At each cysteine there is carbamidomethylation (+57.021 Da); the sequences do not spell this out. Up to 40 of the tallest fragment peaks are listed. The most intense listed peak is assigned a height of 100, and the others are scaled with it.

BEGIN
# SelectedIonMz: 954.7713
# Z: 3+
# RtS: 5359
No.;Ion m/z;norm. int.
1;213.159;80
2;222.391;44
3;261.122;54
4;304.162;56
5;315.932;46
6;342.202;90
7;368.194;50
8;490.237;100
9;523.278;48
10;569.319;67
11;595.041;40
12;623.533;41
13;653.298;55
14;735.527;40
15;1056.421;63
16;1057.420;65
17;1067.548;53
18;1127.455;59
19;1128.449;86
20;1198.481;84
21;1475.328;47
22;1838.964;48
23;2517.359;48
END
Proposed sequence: VIEINPYLLGTM[Oxidation]SGCAADCQYWER (probable)
Calculated monoisotopic mass: 2861.2823 Da
Mass error: +3.4 ppm
Matched intensity: 57%
Backbone bonds with an ion: 9 of 23
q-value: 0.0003
Protein: Proteasome subunit beta type-8 (PSMB8, P28062)
Taxon: Homo sapiens
Ion assignments: b2 = 213.159 | internal-PY = 261.122 | y2 = 304.162 | b3 = 342.202 | y3 = 490.237 | b5 = 569.319 | y4 = 653.298 | y7 = 1056.421 | y7 iso1 = 1057.420 | y8 = 1127.455 | y9 = 1198.481

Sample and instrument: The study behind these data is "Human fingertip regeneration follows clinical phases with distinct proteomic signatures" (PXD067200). This sample is of Homo sapiens origin. Experimental condition: material: wound fluid; clinical group: fingertip amputation wound; treatment: silicone finger cap. Proteins were proteolysed with trypsin. Which instrument? Q Exactive HF.